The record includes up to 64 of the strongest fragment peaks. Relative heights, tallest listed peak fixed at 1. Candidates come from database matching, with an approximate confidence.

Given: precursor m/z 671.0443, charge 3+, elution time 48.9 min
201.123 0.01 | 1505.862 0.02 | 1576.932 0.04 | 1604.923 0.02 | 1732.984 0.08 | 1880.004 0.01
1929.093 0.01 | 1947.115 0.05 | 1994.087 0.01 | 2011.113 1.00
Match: EVLNEARVRKPVNVQM(+15.99)L
Chance of being right: 0.90
Also possible: n/a
PTMs: oxidation on M16; Chemical formula: C86H151N27O26S; Calculated monoisotopic mass: 2010.1044 Da; Mass error: +3.3 ppm; Matched intensity: 94%; Backbone bonds with an ion: 4 of 16; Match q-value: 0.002; From protein: Protein-glutamine gamma-glutamyltransferase E (TGM3, Q08188); Protein positions: 600-616
Fragment ions:
201.123 0.01 a2 | 1505.862 0.02 b13 | 1576.932 0.04 a14 | 1604.923 0.02 b14 | 1732.984 0.08 b15 | 1880.004 0.01 b16
1929.093 0.01 unassigned | 1947.115 0.05 unassigned | 1994.087 0.01 unassigned | 2011.113 1.00 parent

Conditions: The sample comes from Homo sapiens. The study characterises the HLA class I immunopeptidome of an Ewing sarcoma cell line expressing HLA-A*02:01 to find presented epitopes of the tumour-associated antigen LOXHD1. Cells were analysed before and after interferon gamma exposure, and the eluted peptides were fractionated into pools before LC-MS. Recorded for this sample: run type: fraction series; strain: SK-N-MC expressing HLA-A*02:01; material: cells; health: Ewing sarcoma; treatment: untreated; extract: HLA class I peptides (bb7.2 immunoprecipitation); fraction: 9. Which protease was used? None; the peptides were measured undigested. The experiment used Orbitrap Fusion as its mass spectrometer.